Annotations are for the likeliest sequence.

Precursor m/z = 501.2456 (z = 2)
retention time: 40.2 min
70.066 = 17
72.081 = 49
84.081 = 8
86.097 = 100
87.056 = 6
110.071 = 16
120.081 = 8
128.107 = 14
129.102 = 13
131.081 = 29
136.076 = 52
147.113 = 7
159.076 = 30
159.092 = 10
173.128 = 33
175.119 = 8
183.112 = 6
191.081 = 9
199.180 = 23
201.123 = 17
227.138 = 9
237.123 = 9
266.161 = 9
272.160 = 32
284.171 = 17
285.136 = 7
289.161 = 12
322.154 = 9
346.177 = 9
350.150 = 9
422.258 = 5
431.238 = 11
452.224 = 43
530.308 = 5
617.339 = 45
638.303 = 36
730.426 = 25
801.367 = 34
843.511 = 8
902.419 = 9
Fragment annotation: 175.119 = y1+, 289.161 = y3+, 452.224 = y4+, 638.303 = y5+, 801.367 = y6+, 902.419 = y7+, 201.123 = b2+, 183.112 = b2-H2O+, 346.177 = b3-H2O+, 173.128 = a2+, 72.081 = imm(V), 136.076 = imm(Y), 159.092 = imm(W)
Putative peptide: VTYWYGGR
Conf.: 0.99
Elemental formula: C48H64N12O12
Calculated monoisotopic mass: 1000.4767 Da
Mass error: -0.0 ppm
Share of listed intensity explained: 40%
Cleavages seen: 6 of 7
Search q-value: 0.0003
Precursor neutral mass: 1000.477 Da
Stretches of unproven order: none

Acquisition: The sample originates from Maribacter sp. MAR_2009_72. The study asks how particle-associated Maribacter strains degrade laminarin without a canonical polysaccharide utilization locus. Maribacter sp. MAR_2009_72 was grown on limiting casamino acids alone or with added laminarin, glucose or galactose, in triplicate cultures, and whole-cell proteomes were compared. The sample: strain: MAR_2009_72 (DSM 29384); material: cells; medium: HaHa_100V with 0.3 g/L casamino acids; treatment: galactose; dose: 2 g/L; time: harvest at OD600 0.25. Digestion: trypsin. Acquisition: HCD on Q Exactive HF.